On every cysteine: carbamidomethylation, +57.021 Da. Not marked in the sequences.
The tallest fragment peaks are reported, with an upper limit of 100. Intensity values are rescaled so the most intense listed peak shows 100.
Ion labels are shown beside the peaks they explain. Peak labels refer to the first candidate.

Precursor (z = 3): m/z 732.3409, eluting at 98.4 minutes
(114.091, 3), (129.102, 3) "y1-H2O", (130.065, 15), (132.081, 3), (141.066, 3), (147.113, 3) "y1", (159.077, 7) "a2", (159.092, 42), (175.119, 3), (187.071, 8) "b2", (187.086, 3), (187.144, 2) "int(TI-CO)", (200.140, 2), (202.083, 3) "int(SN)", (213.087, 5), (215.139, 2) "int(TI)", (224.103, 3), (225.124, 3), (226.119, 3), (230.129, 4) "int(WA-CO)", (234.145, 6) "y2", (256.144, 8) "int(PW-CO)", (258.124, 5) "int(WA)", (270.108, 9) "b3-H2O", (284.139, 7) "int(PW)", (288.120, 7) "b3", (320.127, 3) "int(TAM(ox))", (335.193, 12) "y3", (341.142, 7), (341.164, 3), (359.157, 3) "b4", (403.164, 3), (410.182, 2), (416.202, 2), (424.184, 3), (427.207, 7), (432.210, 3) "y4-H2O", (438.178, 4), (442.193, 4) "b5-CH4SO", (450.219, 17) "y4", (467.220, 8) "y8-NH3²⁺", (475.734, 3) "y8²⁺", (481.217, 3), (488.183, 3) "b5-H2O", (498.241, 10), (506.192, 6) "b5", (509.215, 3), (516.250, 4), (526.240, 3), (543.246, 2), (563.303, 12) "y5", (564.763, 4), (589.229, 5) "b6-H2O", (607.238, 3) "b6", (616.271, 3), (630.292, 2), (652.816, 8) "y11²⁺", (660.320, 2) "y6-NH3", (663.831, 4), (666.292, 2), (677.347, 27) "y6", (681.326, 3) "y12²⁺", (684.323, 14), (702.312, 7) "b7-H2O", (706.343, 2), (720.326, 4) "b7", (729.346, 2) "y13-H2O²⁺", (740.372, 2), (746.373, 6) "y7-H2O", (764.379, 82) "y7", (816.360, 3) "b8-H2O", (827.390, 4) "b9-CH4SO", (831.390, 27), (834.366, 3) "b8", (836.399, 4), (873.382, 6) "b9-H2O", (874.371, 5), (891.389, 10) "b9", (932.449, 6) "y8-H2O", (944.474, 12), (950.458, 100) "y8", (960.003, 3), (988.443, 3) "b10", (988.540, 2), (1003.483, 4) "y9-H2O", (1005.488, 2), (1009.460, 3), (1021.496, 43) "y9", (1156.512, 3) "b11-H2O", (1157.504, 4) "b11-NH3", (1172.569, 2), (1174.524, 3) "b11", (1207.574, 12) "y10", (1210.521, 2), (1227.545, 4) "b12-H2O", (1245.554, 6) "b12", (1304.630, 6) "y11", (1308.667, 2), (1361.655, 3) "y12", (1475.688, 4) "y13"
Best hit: GETAM(ox)TINGPWAWSNIDTSK
Confidence in the match: confident, 99%
Not ruled out: none in contention
Modified residues: oxidation on M5
Elemental formula: C95H143N25O33S
Monoisotopic mass: 2194.0001 Da
Precursor error: +0.4 ppm
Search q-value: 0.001
Protein: Maltose/maltodextrin-binding periplasmic protein (malE, P0AEX9)
Location: 246-265
Measured neutral mass: 2194.001 Da

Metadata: Source organism: Homo sapiens. Cross-linking mass spectrometry of recombinant DNMT3A1 (residues 1-427) bound to H3Kc36me2-modified nucleosomes, to map the interfaces between the methyltransferase and the nucleosome. All runs come from one cross-linked complex and are repeat injections or replicates, with no condition groups. Recorded for this sample: material: recombinant DNMT3A1 (1-427) in complex with H3Kc36me2 nucleosomes; treatment: EDC/sulfo-NHS cross-linking; extract: gel bands above DNMT3A1 1-427, tryptic digest. Digested with trypsin. The instrument used was Orbitrap Fusion Lumos.